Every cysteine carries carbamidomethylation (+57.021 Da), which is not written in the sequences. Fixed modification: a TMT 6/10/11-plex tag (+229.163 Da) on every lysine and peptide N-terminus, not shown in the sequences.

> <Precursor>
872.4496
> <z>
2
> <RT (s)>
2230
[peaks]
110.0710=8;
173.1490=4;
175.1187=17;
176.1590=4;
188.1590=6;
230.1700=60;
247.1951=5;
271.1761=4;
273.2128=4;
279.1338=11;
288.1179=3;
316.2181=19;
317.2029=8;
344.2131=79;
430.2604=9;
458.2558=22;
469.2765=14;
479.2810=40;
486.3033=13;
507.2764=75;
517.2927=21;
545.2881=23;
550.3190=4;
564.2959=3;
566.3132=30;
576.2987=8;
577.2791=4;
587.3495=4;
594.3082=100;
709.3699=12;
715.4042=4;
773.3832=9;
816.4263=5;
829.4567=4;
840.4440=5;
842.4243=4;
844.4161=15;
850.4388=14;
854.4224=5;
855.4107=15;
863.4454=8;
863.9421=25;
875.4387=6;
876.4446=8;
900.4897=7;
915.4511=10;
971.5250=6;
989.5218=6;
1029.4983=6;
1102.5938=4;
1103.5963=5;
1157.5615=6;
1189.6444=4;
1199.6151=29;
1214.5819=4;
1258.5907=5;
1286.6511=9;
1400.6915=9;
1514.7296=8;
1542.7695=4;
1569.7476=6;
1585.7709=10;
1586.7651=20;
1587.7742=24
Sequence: NNSPMAANQTPTLR (99%)
Modifications: only the fixed ones | Monoisotopic mass: 1742.8937 Da | Precursor mass error: -5.2 ppm | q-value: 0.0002 | Measured neutral mass: 1742.885 Da
Fragment matches:
b1 344.2131
tag ion 230.1700
y11 1199.6151
prec-17^2 863.9421
b3 545.2881
b2 458.2558
a3 517.2927
a1 316.2181
y1 175.1187
b6 844.4161
y4-17 469.2765
y4 486.3033
b7 915.4511
y13 1400.6915
b5 773.3832
a2 430.2604
y12 1286.6511
prec-18^2 863.4454
y8 900.4897
b9 1157.5615
y9 971.5250
b8 1029.4983
b10 1258.5907
a6 816.4263
y2-17 271.1761
y6 715.4042
y7 829.4567
y5 587.3495

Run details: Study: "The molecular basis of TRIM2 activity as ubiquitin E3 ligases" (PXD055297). Species in the dataset: Homo sapiens and Mus musculus. Experimental condition: method: TMT isobaric labelling, high pH reversed-phase fractionation, nanoLC-MS/MS DDA; fraction: fraction 7. Protein cleavage by trypsin. The method of fragmentation was HCD.